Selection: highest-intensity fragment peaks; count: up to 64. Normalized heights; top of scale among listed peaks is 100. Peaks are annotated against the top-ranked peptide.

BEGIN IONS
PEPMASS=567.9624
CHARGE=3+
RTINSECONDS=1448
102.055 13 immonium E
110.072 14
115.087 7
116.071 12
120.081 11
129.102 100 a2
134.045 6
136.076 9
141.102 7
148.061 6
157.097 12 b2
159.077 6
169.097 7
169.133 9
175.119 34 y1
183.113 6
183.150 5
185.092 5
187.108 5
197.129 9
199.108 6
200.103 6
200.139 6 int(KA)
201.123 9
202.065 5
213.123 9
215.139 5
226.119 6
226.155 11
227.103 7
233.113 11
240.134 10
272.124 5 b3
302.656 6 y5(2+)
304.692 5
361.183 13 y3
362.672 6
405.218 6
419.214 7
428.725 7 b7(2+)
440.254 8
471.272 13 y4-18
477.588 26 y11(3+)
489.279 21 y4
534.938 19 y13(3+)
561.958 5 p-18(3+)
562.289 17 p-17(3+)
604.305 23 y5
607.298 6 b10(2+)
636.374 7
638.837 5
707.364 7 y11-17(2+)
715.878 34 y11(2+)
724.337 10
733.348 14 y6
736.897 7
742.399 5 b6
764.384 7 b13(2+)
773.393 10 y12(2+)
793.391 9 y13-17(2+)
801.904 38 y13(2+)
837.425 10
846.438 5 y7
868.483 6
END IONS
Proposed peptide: VGDWRKNIEDKADR - confident
Calculated mass: 1700.8594 Da
Precursor mass error: +3.5 ppm
Share of listed intensity explained: 61%
Bonds covered: 10 of 13
From protein: Troponin I (B9VJM2)
Residues: 151-164
Neutral mass: 1700.865 Da

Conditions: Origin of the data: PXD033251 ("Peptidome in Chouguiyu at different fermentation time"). Taxon: Siniperca chuatsi. No protease was used to prepare these peptides. Instrument: Q Exactive HF; fragmentation: HCD.